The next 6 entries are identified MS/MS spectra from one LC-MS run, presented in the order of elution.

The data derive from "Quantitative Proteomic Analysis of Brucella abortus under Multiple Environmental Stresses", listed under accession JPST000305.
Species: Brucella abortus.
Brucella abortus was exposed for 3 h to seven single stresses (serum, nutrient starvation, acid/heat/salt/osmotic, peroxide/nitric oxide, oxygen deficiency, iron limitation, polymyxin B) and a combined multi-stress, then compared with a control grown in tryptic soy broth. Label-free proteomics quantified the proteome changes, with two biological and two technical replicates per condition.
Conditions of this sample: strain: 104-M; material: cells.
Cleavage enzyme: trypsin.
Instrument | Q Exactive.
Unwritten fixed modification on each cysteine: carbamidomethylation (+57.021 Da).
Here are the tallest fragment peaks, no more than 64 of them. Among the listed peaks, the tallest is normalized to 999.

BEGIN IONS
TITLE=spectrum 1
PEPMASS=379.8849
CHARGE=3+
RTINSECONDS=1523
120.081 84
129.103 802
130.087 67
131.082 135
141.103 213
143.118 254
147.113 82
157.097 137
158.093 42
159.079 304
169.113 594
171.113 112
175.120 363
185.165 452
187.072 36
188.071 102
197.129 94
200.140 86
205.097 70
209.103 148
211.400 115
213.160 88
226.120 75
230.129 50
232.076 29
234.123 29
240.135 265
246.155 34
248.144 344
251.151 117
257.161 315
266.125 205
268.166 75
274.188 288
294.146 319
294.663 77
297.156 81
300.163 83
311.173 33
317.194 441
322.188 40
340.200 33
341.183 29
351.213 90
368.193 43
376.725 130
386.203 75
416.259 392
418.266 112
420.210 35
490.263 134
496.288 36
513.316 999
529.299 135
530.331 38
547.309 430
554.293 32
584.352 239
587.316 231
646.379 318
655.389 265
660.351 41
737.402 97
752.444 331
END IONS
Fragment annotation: y(1) +R = 175.120 | y(2) +A = 246.155 | y(3) +A = 317.194 | y(4) +V = 416.259 | y(5) +P = 513.316 | y(5)^2+ = 257.161 | y(6) +A = 584.352 | y(7) +A = 655.389 | y(8) +P = 752.444 | y(8)^2+ = 376.725 | b(2) +GV = 157.097 | b(5) +SAA = 386.203 | b(7) +PA = 554.293 | y(1)-NH3 = 158.093 | y(3)-NH3 = 300.163 | y(5)-NH3 = 496.288 | b(3)-H2O = 226.120 | b(4)-H2O = 297.156 | b(5)-H2O = 368.193 | a(2) = 129.103 | internal VA-CO = 143.118 | internal VA = 171.113 | internal PV = 197.129 | internal AAP = 240.135 | internal APV = 268.166 | internal AAPA = 311.173
Best match: GVSAAPAAPVAAR 99%
Precursor error: +2.3 ppm
Order not shown by the fragments: G1-V2, S3-A5

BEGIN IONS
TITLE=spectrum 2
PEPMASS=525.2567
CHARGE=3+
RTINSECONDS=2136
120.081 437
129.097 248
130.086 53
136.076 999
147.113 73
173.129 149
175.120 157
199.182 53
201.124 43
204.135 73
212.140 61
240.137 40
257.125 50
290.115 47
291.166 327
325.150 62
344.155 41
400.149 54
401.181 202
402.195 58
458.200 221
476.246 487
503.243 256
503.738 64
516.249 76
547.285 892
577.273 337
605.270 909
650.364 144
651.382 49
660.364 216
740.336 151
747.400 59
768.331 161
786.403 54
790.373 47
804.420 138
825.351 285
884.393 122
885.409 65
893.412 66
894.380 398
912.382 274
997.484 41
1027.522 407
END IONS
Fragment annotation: y(1) +K = 147.113 | y(2) +G = 204.135 | y(3) +S = 291.166 | y(5) +GQ = 476.246 | y(6) +A = 547.285 | y(7) +L = 660.364 | y(8) +S = 747.400 | y(9) +G = 804.420 | b(3) +RED = 401.181 | b(4) +G = 458.200 | b(5) +F = 605.270 | b(6) +Y = 768.331 | b(7) +G = 825.351 | b(8) +S = 912.382 | b(11)^2+ +LAG = 577.273 | y(1)-NH3 = 130.086 | y(4)-NH3 = 402.195 | y(9)-H2O = 786.403 | b(8)-H2O = 894.380 | a(6) = 740.336 | a(8) = 884.393 | internal SL-CO = 173.129 | internal SL = 201.124 | internal AGQ = 257.125 | internal AGQS = 344.155 | immonium F = 120.081 | immonium Y = 136.076
Best match: REDGFYGSLAGQSGK via the M+2 peak 99%
Order not shown by the fragments: R1-D3

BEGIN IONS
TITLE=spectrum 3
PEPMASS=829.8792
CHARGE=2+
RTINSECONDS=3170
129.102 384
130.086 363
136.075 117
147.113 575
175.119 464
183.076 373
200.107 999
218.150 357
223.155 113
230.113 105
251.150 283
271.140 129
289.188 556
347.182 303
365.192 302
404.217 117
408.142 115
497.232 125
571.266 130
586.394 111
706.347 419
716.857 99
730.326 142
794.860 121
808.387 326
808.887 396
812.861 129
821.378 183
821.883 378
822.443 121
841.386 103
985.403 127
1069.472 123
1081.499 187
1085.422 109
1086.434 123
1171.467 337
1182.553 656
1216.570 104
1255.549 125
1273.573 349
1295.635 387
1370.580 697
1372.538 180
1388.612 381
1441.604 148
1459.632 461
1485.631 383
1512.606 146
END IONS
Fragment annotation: y(1) +K = 147.113 | y(2) +A = 218.150 | y(3) +A = 289.188 | y(4) +D = 404.217 | y(11) = 1216.570 | y(12) +G = 1273.573 | y(13) +D = 1388.612 | y(14) +A = 1459.632 | y(14)^2+ = 730.326 | b(3) +AQA = 271.140 | b(10) = 1085.422 | b(12) +VA = 1255.549 | b(13) +D = 1370.580 | b(14) +A = 1441.604 | y(1)-H2O = 129.102 | y(1)-NH3 = 130.086 | b(2)-NH3 = 183.076 | prec-NH3^2+ = 821.378 | b(10) isotope = 1086.434
Best match: AQADGFEVMNVADAAK with a sodium ion in place of a proton (+21.982 Da) (unlocalised) 90%

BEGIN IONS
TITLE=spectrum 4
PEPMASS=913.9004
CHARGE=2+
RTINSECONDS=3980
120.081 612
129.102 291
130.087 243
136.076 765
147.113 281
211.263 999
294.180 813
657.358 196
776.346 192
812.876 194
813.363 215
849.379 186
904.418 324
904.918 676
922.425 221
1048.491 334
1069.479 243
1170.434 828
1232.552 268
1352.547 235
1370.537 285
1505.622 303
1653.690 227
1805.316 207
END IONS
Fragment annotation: y(1) +K = 147.113 | y(2) +F = 294.180 | y(5) +VTY = 657.358 | y(8) +AGD(na) = 922.425 | y(9) +F = 1069.479 | y(10) +Y = 1232.552 | y(14)^2+ = 812.876 | b(11) = 1170.434 | b(13) +VT = 1370.537 | y(1)-H2O = 129.102 | y(1)-NH3 = 130.087 | y(6)-H2O = 776.346 | y(8)-H2O = 904.418 | b(13)-H2O = 1352.547 | immonium F = 120.081 | immonium Y = 136.076
Best match: SDGSFTYFAGDVTYFK + a sodium ion in place of a proton (+21.982 Da) (site open) 90%

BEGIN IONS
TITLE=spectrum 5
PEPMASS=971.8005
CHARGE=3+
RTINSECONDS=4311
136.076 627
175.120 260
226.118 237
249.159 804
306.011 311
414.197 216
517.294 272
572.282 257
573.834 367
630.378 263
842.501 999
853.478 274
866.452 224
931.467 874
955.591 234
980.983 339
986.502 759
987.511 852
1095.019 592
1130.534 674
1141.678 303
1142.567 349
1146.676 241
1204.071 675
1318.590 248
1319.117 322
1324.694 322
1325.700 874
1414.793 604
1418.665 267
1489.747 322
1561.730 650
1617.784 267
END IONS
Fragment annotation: y(1) +R = 175.120 | y(9) = 1142.567 | y(12) +AYL = 1489.747 | y(13) +Q = 1617.784 | y(18)^2+ = 1095.019 | y(19)^2+ +A = 1130.534 | y(20)^2+ +F = 1204.071 | a(2) = 249.159 | immonium Y = 136.076
Best match: IYGTAFANDNDLQAYLHMLEEAEKR via the M+1 peak 85%
Order not shown by the fragments: I1-A5, N8-L12, A14-L16, H17-K24

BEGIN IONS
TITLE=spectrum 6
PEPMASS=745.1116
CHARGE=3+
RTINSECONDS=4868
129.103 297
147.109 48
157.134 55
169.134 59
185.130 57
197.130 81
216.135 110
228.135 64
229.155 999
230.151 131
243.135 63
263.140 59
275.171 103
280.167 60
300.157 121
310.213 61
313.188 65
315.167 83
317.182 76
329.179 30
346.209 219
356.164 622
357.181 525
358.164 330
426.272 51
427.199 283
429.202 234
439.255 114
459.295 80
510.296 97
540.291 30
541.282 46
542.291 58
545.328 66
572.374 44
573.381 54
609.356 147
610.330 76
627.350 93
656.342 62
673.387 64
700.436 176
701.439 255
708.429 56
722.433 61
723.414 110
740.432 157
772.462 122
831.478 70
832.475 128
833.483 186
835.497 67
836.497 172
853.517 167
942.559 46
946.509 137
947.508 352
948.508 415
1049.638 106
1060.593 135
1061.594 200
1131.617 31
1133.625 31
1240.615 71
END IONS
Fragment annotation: y(2) +PL = 229.155 | y(5) +TSK = 545.328 | y(6) +Q = 673.387 | y(7) +V = 772.462 | y(9) +AV = 942.559 | b(3) +LSN = 315.167 | b(6) +LQA = 627.350 | b(7) +L = 740.432 | b(8) +L = 853.517 | b(10) +PV = 1049.638 | y(4)-H2O = 426.272 | b(6)-NH3 = 610.330 | b(7)-H2O = 722.433 | b(7)-NH3 = 723.414 | b(8)-H2O = 835.497 | b(8)-NH3 = 836.497 | internal EAV = 300.157 | internal LPV = 310.213 | internal LQA = 313.188 | internal TSK = 317.182 | internal PVLE = 439.255 | internal PVLEA = 510.296
Best match: LSNLQALLPVLEAVVQTSKPL 99%
Precursor error: +1.6 ppm
Order not shown by the fragments: L1-N3, L4-A6, P9-V10, L11-E12, A13-V14, T17-K19, P20-L21